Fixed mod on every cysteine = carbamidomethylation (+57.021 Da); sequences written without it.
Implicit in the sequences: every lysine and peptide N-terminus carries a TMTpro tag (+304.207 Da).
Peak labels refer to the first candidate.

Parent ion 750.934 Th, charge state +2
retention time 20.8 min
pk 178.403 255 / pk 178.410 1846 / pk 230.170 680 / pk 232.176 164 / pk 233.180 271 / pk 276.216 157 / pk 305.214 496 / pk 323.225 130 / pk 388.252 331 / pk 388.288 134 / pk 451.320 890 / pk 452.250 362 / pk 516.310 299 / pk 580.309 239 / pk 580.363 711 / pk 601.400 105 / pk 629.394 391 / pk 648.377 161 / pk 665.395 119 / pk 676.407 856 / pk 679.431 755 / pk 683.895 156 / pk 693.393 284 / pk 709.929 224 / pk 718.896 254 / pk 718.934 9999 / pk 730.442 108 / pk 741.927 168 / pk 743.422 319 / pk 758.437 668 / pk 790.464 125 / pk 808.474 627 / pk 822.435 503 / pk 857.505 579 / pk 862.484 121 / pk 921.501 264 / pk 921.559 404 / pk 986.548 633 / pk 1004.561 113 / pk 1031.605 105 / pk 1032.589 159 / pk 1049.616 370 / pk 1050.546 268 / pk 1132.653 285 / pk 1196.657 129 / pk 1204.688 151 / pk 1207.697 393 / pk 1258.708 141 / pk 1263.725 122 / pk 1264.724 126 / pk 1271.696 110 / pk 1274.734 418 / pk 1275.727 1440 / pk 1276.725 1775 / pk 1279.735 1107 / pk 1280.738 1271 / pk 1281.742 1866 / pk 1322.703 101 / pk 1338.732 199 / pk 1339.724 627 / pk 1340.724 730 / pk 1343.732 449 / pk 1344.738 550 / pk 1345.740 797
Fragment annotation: 451.32 y1 +K | 580.36 y2 +E | 679.43 y3 +V | 808.47 y4 +E | 921.56 y5 +L | 1049.62 y6 +Q | 452.25 b1 +M(+15.99) | 580.31 b2 +Q | 693.39 b3 +L | 822.44 b4 +E | 921.50 b5 +V | 1050.55 b6 +E | 790.46 y4-H2O | 1031.61 y6-H2O | 1032.59 y6-NH3 | 516.31 y6-H2O^2+ | 629.39 b3-CH4SO | 758.44 b4-CH4SO | 857.51 b5-CH4SO | 986.55 b6-CH4SO | 665.40 a3 | 718.93 parent-CH4SO^2+ | 741.93 parent-H2O^2+ | 305.21 whole tag
Ranking:
- M(+15.99)QLEVEK (very high)
Elemental formula: C53[13C]14H115N11[15N]4O20S; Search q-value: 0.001; Organism: Homo sapiens; Neutral mass: 1499.853 Da; Order not shown by the fragments: none

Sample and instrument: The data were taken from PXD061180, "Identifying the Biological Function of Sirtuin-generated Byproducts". The biological source of the sample is Homo sapiens. Experimental condition: strain: HCT116; material: cell lysate; extract: soluble fraction after 48-58 °C heat gradient; multiplexed treatments: water control, O-acetyl-ADP-ribose, ADP-ribose, nicotinamide, NAD, AMP (1 mM each). Protein digestion was performed with trypsin. Mass spectrometer: Orbitrap Fusion Lumos. Fragmentation method: HCD.